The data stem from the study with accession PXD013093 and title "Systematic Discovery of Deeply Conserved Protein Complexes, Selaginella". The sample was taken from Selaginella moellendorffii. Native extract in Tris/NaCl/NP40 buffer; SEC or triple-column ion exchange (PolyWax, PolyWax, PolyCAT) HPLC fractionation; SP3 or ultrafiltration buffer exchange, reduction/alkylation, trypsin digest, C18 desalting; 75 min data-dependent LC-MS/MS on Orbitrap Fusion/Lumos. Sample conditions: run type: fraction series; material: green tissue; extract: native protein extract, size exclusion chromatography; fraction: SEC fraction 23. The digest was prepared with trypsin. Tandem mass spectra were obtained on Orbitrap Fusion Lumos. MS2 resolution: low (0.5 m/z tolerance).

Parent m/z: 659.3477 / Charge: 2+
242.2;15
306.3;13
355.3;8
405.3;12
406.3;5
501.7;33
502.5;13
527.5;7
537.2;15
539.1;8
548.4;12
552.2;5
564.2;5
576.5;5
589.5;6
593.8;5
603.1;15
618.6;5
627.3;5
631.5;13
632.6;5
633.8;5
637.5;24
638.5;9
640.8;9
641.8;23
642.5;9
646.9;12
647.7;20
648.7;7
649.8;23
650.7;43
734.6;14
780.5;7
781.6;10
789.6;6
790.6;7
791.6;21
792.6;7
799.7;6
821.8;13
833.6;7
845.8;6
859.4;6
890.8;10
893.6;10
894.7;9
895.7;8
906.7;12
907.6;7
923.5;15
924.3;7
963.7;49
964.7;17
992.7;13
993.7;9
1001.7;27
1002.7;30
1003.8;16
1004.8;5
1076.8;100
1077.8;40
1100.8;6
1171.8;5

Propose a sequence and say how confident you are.
1. IQLGDGSAMQVAK - 0.99

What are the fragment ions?
y11 1076.8, y10 963.7, prec-18^2 650.7, y11 13C 1077.8, b10 1001.7, y8 791.6, y6 647.7, y10 13C 964.7, y12^2 603.1, y7 734.6, y9 906.7, y11^2 539.1, y8 13C 792.6, y9 13C 907.6, b5 527.5, y6 13C 648.7, b11 1100.8, y5 576.5, b12 1171.8

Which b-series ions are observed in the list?
b5, b10, b11 and b12.

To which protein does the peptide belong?
Uncharacterized protein (SELMODRAFT_130994, D8T394), residues 42 to 54 (shared; other genes: 1).

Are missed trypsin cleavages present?
Zero.